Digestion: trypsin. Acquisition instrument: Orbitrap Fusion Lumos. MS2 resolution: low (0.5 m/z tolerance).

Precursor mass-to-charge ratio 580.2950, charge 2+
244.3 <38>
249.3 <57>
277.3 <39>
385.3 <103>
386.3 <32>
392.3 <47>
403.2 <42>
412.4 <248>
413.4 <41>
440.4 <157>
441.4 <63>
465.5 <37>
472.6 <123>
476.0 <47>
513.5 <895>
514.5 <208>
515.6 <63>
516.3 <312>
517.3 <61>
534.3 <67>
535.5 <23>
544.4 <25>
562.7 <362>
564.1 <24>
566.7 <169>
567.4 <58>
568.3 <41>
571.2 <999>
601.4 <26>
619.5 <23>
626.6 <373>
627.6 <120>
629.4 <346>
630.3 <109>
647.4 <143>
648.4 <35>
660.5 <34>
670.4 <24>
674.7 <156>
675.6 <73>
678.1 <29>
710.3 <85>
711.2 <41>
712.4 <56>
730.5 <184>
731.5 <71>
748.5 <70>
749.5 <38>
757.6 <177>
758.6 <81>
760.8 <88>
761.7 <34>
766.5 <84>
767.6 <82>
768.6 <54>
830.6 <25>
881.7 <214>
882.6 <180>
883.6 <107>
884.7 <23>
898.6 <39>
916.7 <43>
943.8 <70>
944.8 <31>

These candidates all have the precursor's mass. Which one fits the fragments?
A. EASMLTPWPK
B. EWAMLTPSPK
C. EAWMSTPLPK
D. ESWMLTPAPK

Select D (ESWMLTPAPK). Matching b and y ions: 4 for A, 3 for B, 3 for C and 13 for D.

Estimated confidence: 99%
Annotated peaks:
y2 244.3
b3-H2O 385.3
b3 403.2
y4 412.4
y4 isotope 413.4
y8^2+ 472.6
y5 513.5
y5 isotope 514.5
b4-H2O 516.3
b4-H2O isotope 517.3
b4 534.3
precursor-H2O^2+ 571.2
a5 619.5
y6 626.6
y6 isotope 627.6
b5-H2O 629.4
b5-H2O isotope 630.3
b5 647.4
b5 isotope 648.4
b6-H2O 730.5
b6-H2O isotope 731.5
b6 748.5
b6 isotope 749.5
y7 757.6
y7 isotope 758.6
b8-H2O 898.6
b8 916.7
y8 943.8
y8 isotope 944.8